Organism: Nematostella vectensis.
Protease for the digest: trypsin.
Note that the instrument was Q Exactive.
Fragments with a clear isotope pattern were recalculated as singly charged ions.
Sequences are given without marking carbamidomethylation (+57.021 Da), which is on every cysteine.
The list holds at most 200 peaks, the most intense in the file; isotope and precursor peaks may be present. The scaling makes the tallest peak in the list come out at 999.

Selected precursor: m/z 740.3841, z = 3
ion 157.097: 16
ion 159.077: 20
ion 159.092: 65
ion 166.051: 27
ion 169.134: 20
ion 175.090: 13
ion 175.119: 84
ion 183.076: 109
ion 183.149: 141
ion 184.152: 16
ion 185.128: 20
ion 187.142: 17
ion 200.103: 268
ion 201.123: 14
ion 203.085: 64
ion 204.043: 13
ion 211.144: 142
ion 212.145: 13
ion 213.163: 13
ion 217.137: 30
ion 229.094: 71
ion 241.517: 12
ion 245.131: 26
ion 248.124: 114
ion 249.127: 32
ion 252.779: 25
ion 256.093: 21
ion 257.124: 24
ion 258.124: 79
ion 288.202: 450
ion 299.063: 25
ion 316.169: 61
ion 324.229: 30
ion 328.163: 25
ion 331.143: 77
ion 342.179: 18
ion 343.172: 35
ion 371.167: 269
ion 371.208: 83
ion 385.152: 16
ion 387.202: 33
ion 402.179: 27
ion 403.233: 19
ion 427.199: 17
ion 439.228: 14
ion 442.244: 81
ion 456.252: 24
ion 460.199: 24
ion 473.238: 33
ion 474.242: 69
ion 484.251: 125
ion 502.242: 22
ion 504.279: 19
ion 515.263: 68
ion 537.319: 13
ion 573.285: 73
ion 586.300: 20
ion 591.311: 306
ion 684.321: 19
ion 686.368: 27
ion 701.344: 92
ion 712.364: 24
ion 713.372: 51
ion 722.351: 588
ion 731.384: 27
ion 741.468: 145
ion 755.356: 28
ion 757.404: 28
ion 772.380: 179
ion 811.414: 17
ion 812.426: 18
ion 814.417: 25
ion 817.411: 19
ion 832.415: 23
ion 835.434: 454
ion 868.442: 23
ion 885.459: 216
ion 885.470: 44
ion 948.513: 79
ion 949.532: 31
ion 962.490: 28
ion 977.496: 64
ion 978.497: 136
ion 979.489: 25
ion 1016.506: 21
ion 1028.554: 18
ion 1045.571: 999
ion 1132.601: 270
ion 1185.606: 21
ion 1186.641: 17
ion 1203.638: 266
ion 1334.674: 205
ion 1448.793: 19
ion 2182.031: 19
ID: AQMALWAIMASPLIMSTDLR
Assignment confidence: firm
Formula: C98H163N25O27S3
Precursor mass error: -0.3 ppm
Share of listed intensity explained: 71%
Bonds covered: 18 of 19
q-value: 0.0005
Residues the ladder does not order: A1-Q2
Peak labels: 159.077 [int AS], 159.092 [immonium W], 175.090 [int MA-CO], 175.119 [y1], 183.076 [b2-NH3], 183.149 [int PL-CO], 184.152 [int PL-CO+i], 185.128 [int AL], 200.103 [b2], 203.085 [int MA], 211.144 [int PL], 212.145 [int PL+i], 217.137 [int IM-CO], 245.131 [int IM], 258.124 [int WA], 288.202 [y2], 316.169 [int MAL], 324.229 [int PLI], 331.143 [b3], 371.208 [int ALW], 385.152 [b4-NH3], 402.179 [b4], 403.233 [y3], 442.244 [int ALWA], 504.279 [y4], 515.263 [b5], 591.311 [y5], 684.321 [b6-NH3], 701.344 [b6], 722.351 [y6], 755.356 [b7-NH3], 772.380 [b7], 835.434 [y7], 868.442 [b8-NH3], 885.470 [b8], 948.513 [y8], 1016.506 [b9], 1028.554 [y9-NH3], 1045.571 [y9], 1132.601 [y10], 1203.638 [y11], 1334.674 [y12]